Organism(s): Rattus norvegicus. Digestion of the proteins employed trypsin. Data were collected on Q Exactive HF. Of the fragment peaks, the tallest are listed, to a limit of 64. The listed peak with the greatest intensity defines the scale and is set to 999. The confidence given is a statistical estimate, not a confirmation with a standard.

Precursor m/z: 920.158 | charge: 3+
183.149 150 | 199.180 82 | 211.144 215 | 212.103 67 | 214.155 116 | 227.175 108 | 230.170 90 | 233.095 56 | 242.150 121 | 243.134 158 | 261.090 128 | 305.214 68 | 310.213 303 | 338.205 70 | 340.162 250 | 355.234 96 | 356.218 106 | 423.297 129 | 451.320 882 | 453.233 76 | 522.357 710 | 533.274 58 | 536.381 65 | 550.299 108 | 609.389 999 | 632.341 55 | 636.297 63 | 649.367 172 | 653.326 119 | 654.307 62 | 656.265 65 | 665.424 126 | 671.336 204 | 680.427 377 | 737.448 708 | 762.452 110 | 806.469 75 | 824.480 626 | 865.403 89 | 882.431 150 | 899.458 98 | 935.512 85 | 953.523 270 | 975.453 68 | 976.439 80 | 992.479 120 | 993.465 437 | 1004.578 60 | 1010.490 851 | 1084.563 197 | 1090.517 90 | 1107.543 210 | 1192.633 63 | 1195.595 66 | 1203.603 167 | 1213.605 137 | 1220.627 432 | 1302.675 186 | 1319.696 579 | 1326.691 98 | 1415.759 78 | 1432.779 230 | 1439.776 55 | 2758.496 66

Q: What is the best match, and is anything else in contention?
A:
1. QLIDSNPNQPLVILEMESGASAK[TMTpro] (confidence 99%)

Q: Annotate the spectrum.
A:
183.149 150 int PL-CO | 199.180 82 int LI-CO | 211.144 215 int PL | 212.103 67 int NP | 214.155 116 a(2) | 227.175 108 int LI | 230.170 90 ? | 233.095 56 int EM-CO | 242.150 121 b(2) | 243.134 158 int LE | 261.090 128 int EM | 305.214 68 cleaved tag | 310.213 303 int PLV | 338.205 70 b(3)-NH3 | 340.162 250 int PNQ | 355.234 96 b(3) | 356.218 106 int ILE | 423.297 129 int PLVI | 451.320 882 y(1) | 453.233 76 b(4)-NH3 | 522.357 710 y(2) | 533.274 58 ? | 536.381 65 int PLVIL | 550.299 108 int PNQPL | 609.389 999 y(3) | 632.341 55 ? | 636.297 63 ? | 649.367 172 int PNQPLV | 653.326 119 b(6)-H2O | 654.307 62 b(6)-NH3 | 656.265 65 ? | 665.424 126 int PLVILE | 671.336 204 b(6) | 680.427 377 y(4) | 737.448 708 y(5) | 762.452 110 ? | 806.469 75 y(6)-H2O | 824.480 626 y(6) | 865.403 89 b(8)-NH3 | 882.431 150 b(8) | 899.458 98 ? | 935.512 85 y(7)-H2O | 953.523 270 y(7) | 975.453 68 ? | 976.439 80 ? | 992.479 120 b(9)-H2O | 993.465 437 b(9)-NH3 | 1004.578 60 ? | 1010.490 851 b(9) | 1084.563 197 y(8) | 1090.517 90 b(10)-NH3 | 1107.543 210 b(10) | 1192.633 63 a(11) | 1195.595 66 y(9)-H2O | 1203.603 167 b(11)-NH3 | 1213.605 137 y(9) | 1220.627 432 b(11) | 1302.675 186 b(12)-NH3 | 1319.696 579 b(12) | 1326.691 98 y(10) | 1415.759 78 b(13)-NH3 | 1432.779 230 b(13) | 1439.776 55 y(11) | 2758.496 66 ?

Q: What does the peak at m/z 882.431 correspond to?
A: m/z 882.431 is assigned as b(8), that is, the first 8 residues (QLIDSNPN), charge 1+.

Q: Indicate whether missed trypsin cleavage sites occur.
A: No missed sites.